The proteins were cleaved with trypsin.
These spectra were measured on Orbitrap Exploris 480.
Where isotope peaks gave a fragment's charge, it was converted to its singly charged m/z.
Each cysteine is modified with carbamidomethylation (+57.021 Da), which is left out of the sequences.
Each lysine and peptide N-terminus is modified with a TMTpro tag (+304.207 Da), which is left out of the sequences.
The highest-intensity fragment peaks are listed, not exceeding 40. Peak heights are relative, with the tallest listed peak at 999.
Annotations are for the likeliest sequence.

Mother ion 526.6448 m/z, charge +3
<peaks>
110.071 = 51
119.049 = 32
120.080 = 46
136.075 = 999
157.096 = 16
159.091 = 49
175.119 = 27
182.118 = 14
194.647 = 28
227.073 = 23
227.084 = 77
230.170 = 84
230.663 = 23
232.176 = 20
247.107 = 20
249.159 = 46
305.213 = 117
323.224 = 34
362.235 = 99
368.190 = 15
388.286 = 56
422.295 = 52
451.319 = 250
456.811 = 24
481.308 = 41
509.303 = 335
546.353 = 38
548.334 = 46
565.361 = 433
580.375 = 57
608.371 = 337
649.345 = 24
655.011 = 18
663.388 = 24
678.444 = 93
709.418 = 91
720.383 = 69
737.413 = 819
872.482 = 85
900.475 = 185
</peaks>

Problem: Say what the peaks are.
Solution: 451.319 is y1 +K, 565.361 is y2 +N, 678.444 is y3 +I, 362.235 is b1 +G, 509.303 is b2 +F, 608.371 is b3 +V, 737.413 is b4 +E, 900.475 is b5 +Y, 548.334 is y2-NH3, 481.308 is a2, 580.375 is a3, 709.418 is a4, 872.482 is a5, 120.080 is imm F, 136.075 is imm Y, 305.213 is tag ion

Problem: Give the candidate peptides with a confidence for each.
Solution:
  GFVEYINK - 99%

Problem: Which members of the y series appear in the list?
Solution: y1, y2 and y3.